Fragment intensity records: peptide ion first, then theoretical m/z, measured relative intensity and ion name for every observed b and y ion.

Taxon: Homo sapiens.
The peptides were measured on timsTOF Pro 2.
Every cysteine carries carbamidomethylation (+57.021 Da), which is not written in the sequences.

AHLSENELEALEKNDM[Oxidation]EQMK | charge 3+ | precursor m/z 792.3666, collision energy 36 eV
- 781.348 [999] [b7]
- 409.219 [875] [b4]
- 604.301 [822] [b11^2]
- 1083.998 [818] [y18^2]
- 447.719 [765] [b8^2]
- 322.187 [750] [b3]
- 652.305 [750] [b6]
- 1281.581 [655] [y10]
- 985.444 [640] [b17^2]
- 920.923 [631] [b16^2]
- 682.290 [626] [y5]
- 862.398 [602] [y14^2]
- 1094.511 [579] [b10]
- 209.103 [545] [b2]
- 406.212 [526] [y3]
- 983.940 [511] [y16^2]
- 797.317 [473] [y6]
- 911.360 [473] [y7]
- 1027.456 [473] [y17^2]
- 1114.994 [454] [b19^2]
- 1039.455 [378] [y8]
- 797.876 [354] [y13^2]
- 1023.474 [330] [b9]
- 789.892 [315] [b14^2]
- 894.432 [201] [b8]
- 512.241 [196] [b9^2]

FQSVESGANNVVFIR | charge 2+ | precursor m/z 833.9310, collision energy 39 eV
- 363.166 [999] [b3]
- 534.340 [810] [y4]
- 276.134 [748] [b2]
- 462.235 [690] [b4]
- 678.309 [641] [b6]
- 435.271 [568] [y3]
- 1076.585 [550] [y10]
- 633.408 [480] [y5]
- 1133.522 [455] [b11]
- 1391.728 [419] [y13]
- 932.531 [416] [y8]
- 989.553 [388] [y9]
- 591.277 [382] [b5]
- 288.203 [370] [y2]
- 861.494 [367] [y7]
- 1205.627 [330] [y11]
- 735.331 [321] [b7]
- 1034.454 [284] [b10]
- 747.451 [272] [y6]
- 806.368 [232] [b8]
- 1232.591 [202] [b12]
- 1304.696 [177] [y12]

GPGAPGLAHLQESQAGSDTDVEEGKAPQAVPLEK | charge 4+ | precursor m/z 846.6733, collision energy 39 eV
- 476.777 [999] [y9^2]
- 283.140 [959] [b4]
- 1021.008 [814] [y20^2]
- 1085.037 [719] [y21^2]
- 1152.522 [704] [b24^2]
- 276.155 [699] [y2]
- 758.394 [559] [b9]
- 585.361 [480] [y5]
- 486.292 [475] [y4]
- 881.509 [460] [y8]
- 1128.580 [460] [b12]
- 437.214 [385] [b6]
- 985.489 [325] [y19^2]
- 956.979 [105] [y18^2]

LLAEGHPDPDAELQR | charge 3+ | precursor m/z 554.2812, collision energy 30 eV
- 717.834 [999] [y13^2]
- 828.421 [383] [y7]
- 774.376 [281] [y14^2]
- 1040.501 [277] [y9]
- 682.315 [144] [y12^2]
- 617.794 [140] [y11^2]
- 616.341 [136] [y5]
- 520.754 [86] [y9^2]
- 621.336 [85] [b6]
- 414.714 [67] [y7^2]
- 589.283 [61] [y10^2]
- 416.262 [57] [y3]
- 545.304 [49] [y4]
- 731.368 [49] [y6]
- 943.448 [44] [y8]
- 679.833 [44] [b13^2]
- 417.211 [36] [b8^2]
- 303.178 [34] [y2]
- 227.175 [31] [b2]
- 472.228 [28] [y8^2]
- 833.415 [27] [b8]
- 718.388 [21] [b7]
- 1116.532 [21] [b11]
- 1234.581 [19] [y11]
- 427.255 [15] [b4]
- 1358.659 [12] [b13]
- 1245.575 [10] [b12]
- 1045.495 [7] [b10]
- 1177.560 [5] [y10]
- 298.213 [5] [b3]

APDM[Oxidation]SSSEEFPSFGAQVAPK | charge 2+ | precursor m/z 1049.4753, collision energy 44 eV
- 244.166 [999] [y2]
- 613.367 [694] [y6]
- 414.271 [642] [y4]
- 315.203 [619] [y3]
- 605.224 [610] [b6]
- 1097.409 [539] [b10]
- 950.341 [530] [b9]
- 1277.652 [488] [y12]
- 1001.541 [389] [y10]
- 1148.610 [380] [y11]
- 821.298 [286] [b8]
- 431.159 [267] [b4]
- 1493.727 [192] [y14]

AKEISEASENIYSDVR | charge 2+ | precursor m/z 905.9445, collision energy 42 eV
- 442.266 [999] [b4]
- 658.341 [657] [b6]
- 389.214 [650] [y3]
- 816.410 [646] [b8]
- 1369.623 [619] [y12]
- 995.479 [601] [y8]
- 529.298 [597] [b5]
- 274.187 [563] [y2]
- 476.246 [548] [y4]
- 866.437 [526] [y7]
- 752.394 [481] [y6]
- 729.378 [470] [b7]
- 945.452 [436] [b9]
- 1153.548 [424] [y10]
- 1082.511 [417] [y9]
- 639.310 [349] [y5]
- 329.182 [342] [b3]
- 1482.707 [312] [y13]
- 1059.495 [282] [b10]

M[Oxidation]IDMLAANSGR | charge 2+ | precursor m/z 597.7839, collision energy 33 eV
- 934.441 [999] [y9]
- 575.290 [765] [y6]
- 688.374 [626] [y7]
- 620.278 [400] [b5]
- 504.252 [393] [y5]
- 433.215 [383] [y4]
- 1047.525 [336] [y10]
- 376.154 [320] [b3]
- 691.315 [313] [b6]
- 261.127 [291] [b2]
- 819.414 [291] [y8]
- 507.194 [266] [b4]
- 963.427 [176] [b9]
- 762.352 [154] [b7]

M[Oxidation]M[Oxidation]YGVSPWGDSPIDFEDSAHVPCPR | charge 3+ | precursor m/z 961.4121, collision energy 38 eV
- 1294.579 [999] [y23^2]
- 657.798 [961] [y11^2]
- 701.263 [781] [b6]
- 1042.960 [751] [y18^2]
- 458.141 [526] [b3]
- 515.163 [503] [b4]
- 1091.487 [503] [y19^2]
- 863.896 [496] [y15^2]
- 628.324 [473] [y5]
- 715.312 [461] [y12^2]
- 1135.003 [458] [y20^2]
- 820.380 [404] [y14^2]
- 923.452 [404] [y8]
- 1213.047 [336] [y22^2]
- 614.231 [328] [b5]
- 1167.521 [317] [y10]
- 836.420 [206] [y7]
- 529.255 [183] [y4]
- 765.382 [38] [y6]

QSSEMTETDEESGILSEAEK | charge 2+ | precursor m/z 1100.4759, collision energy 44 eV
- 563.213 [999] [b5]
- 1138.421 [888] [b10]
- 1536.691 [880] [y14]
- 563.267 [829] [y5]
- 1062.531 [784] [y10]
- 476.235 [747] [y4]
- 1267.463 [651] [b11]
- 1637.739 [89] [y15]

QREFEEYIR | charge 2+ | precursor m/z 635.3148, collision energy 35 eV
- 580.309 [999] [y4]
- 819.363 [648] [b6]
- 451.266 [638] [y3]
- 709.352 [623] [y5]
- 982.427 [569] [b7]
- 690.321 [544] [b5]
- 985.463 [465] [y7]
- 856.420 [445] [y6]
- 1095.510 [297] [b8]

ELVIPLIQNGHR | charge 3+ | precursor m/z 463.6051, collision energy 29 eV
- 724.385 [999] [y6]
- 611.301 [665] [y5]
- 467.764 [577] [y8^2]
- 419.238 [388] [y7^2]
- 243.134 [360] [b2]
- 837.469 [342] [y7]
- 369.199 [253] [y3]
- 483.242 [241] [y4]
- 934.522 [241] [y8]
- 665.423 [205] [b6]
- 524.307 [187] [y9^2]
- 312.178 [183] [y2]
- 552.339 [78] [b5]

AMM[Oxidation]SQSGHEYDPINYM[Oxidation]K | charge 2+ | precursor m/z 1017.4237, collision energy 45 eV
- 457.212 [999] [y3]
- 684.339 [823] [y5]
- 1059.482 [720] [y8]
- 709.264 [646] [b7]
- 1253.456 [617] [b11]
- 846.323 [558] [b8]
- 781.391 [176] [y6]

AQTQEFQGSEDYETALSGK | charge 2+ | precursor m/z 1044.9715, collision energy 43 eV
- 833.379 [999] [b7]
- 558.252 [636] [b5]
- 404.250 [626] [y4]
- 705.378 [589] [y7]
- 868.441 [541] [y8]
- 1384.565 [520] [b12]
- 1199.543 [489] [y11]
- 705.320 [436] [b6]
- 1256.564 [421] [y12]
- 890.400 [289] [b8]
- 1384.623 [221] [y13]
- 1221.502 [58] [b11]

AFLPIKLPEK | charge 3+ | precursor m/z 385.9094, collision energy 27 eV
- 412.766 [999] [y7^2]
- 373.208 [993] [y3]
- 824.524 [899] [y7]
- 727.471 [861] [y6]
- 614.387 [824] [y5]
- 486.292 [756] [y4]